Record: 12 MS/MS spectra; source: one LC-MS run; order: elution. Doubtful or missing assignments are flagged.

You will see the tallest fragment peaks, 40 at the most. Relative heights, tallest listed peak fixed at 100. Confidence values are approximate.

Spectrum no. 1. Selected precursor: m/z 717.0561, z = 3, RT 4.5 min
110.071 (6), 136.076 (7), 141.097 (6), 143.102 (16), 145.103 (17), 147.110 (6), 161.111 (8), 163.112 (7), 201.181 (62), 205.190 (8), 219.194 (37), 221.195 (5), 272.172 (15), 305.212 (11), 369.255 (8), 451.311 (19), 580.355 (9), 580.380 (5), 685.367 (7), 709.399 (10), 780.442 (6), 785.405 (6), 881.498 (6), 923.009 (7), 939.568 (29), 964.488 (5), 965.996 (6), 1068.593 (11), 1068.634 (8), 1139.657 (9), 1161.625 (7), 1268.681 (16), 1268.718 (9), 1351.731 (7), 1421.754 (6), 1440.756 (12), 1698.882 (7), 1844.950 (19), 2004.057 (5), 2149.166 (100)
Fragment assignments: 451.311 is y1, 580.355 is y2, 709.399 is y3, 881.498 is y5, 1068.634 is b4, 1139.657 is b5, 1268.718 is b6, 1698.882 is b10, 305.212 is tag ion
Peptide candidates:
1. (itraq8)-MEAK(itraq8)AEATEEK(itraq8) | 0.85

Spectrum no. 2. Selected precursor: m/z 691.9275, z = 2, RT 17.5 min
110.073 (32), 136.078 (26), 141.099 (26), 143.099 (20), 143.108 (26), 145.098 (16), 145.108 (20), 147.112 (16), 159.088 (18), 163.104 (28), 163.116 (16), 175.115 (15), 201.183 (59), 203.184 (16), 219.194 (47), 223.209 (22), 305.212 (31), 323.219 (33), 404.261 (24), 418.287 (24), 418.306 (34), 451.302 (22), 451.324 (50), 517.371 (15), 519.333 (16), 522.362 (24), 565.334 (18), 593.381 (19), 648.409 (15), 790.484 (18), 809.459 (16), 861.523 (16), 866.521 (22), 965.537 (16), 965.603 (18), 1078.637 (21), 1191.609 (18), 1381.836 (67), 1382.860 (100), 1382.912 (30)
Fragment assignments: 451.324 is y1, 522.362 is y2, 866.521 is y6, 965.603 is y7, 418.306 is b1, 517.371 is b2, 648.409 is b3, 790.484 is b5, 861.523 is b6
Peptide candidates:
1. (itraq8)-IVMAAAAK(itraq8) | 0.75

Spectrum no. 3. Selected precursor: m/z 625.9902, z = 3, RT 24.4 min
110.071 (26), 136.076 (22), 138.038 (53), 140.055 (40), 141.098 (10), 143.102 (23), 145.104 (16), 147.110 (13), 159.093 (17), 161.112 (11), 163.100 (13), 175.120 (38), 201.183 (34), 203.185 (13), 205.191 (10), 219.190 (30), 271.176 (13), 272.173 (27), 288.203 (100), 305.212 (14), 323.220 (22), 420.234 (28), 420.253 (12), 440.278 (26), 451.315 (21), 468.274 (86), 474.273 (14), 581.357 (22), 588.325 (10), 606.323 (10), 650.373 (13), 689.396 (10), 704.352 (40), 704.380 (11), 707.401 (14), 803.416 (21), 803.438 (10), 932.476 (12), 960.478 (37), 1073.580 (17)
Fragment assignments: 175.120 is y1, 288.203 is y2, 803.416 is y7, 960.478 is b8, 1073.580 is b9, 271.176 is y2-NH3
Peptide candidates:
1. (ac)-MSRSLEITILSAEDLR | 0.45

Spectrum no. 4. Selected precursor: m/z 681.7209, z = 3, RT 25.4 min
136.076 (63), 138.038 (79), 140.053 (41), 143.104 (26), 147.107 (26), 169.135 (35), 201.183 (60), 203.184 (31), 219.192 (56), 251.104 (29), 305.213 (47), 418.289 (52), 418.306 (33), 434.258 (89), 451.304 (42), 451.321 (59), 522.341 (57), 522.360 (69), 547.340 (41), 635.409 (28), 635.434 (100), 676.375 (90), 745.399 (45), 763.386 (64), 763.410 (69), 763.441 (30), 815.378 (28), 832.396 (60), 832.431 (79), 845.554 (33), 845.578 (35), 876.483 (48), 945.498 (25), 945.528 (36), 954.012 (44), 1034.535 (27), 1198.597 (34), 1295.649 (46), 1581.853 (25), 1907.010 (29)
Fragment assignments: -
Peptide candidates: unknown

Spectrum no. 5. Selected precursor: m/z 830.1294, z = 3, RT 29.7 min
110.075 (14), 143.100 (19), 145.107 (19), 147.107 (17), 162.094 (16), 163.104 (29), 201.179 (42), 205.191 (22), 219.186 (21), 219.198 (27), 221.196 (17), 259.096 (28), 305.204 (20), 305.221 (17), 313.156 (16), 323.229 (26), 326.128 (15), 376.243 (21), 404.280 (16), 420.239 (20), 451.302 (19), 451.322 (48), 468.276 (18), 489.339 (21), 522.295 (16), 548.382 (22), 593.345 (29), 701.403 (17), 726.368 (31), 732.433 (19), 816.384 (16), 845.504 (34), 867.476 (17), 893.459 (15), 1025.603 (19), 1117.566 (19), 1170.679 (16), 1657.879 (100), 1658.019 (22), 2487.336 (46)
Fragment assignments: -
Peptide candidates: no confident match

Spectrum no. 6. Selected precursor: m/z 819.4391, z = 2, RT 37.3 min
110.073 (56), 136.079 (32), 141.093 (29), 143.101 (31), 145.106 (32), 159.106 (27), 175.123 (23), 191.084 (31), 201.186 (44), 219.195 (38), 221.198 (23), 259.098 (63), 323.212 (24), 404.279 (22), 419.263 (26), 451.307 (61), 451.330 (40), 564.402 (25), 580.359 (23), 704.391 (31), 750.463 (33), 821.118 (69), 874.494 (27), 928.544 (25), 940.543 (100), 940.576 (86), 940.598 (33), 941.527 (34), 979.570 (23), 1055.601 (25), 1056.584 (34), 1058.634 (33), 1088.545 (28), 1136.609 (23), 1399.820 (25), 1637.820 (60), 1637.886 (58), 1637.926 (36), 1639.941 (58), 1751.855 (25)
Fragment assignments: -
Peptide candidates: no confident match

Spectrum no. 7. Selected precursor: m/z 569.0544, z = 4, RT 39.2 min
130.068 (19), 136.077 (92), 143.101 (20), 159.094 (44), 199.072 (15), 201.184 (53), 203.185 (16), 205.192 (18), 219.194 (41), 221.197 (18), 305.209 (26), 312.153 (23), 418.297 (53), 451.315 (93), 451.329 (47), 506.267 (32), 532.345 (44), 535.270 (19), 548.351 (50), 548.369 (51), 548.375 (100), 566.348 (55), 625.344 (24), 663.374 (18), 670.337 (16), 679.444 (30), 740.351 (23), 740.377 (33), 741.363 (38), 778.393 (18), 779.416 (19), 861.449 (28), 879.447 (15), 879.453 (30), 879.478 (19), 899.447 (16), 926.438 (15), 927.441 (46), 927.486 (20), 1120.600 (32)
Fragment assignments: -
Peptide candidates: none found

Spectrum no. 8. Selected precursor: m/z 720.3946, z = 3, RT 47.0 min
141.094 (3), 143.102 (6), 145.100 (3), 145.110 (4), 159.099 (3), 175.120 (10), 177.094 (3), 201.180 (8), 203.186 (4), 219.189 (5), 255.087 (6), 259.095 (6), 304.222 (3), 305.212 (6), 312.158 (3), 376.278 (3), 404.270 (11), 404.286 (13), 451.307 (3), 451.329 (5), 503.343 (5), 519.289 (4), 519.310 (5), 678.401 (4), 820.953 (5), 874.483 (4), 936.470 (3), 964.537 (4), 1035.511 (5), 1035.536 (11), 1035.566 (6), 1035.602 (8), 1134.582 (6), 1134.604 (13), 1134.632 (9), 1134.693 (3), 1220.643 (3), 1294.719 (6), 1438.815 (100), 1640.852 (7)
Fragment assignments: 175.120 is y1, 1640.852 is y14, 820.953 is y14^2+, 404.286 is b1, 519.310 is b2, 305.212 is tag ion
Peptide candidates:
1. (itraq8)-VDPVAIMLVIDRENDR | 0.45

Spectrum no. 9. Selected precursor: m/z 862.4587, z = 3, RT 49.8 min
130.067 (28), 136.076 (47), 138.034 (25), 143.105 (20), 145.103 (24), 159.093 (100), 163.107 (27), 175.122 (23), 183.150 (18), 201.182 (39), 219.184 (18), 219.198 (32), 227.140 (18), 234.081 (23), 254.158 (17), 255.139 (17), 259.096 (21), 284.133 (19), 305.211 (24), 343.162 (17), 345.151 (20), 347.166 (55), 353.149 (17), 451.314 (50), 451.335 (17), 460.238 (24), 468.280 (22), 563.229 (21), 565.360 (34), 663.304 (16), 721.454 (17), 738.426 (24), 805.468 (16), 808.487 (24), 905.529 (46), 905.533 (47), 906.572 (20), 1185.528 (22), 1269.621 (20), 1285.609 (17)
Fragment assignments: -
Peptide candidates: unknown

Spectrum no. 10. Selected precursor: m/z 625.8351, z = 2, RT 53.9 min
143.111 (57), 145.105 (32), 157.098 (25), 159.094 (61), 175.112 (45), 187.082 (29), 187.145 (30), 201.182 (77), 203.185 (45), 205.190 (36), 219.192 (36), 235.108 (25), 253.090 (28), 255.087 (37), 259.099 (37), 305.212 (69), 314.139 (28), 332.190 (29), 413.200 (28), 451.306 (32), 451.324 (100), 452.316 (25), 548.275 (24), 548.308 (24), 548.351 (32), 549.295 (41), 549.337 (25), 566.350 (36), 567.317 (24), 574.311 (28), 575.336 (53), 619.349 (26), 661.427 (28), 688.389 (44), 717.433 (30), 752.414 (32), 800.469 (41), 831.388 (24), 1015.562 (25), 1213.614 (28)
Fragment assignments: -
Peptide candidates: no reliable match

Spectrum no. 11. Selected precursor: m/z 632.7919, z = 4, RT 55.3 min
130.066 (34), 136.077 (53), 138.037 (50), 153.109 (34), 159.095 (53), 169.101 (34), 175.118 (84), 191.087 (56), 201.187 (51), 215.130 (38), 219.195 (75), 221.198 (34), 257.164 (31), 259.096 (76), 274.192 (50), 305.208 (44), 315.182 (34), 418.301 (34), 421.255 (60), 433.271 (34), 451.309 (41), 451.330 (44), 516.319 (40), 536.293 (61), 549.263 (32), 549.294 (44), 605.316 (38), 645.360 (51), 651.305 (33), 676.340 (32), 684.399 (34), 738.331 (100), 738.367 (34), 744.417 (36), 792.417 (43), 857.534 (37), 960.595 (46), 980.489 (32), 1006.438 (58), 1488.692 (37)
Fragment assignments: -
Peptide candidates: unassigned

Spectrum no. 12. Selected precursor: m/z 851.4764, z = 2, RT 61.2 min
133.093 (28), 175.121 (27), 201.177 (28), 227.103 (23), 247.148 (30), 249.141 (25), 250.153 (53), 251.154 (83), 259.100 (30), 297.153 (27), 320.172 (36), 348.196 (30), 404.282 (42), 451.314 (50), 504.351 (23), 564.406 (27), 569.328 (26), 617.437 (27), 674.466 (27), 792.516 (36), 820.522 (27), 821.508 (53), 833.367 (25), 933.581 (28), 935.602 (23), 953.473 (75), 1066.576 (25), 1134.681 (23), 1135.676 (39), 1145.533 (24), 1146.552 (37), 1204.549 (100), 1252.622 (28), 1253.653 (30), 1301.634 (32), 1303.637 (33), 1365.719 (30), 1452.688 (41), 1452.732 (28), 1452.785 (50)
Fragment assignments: -
Peptide candidates: unknown

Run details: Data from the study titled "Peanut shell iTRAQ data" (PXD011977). The biological material was derived from Arachis hypogaea. iTRAQ-labelled peptides pooled, fractionated by high-pH (pH 9.8) reversed-phase HPLC on a Prominence system, fractions analysed on a TripleTOF 5600. The protease used was trypsin. Run on TripleTOF 5600.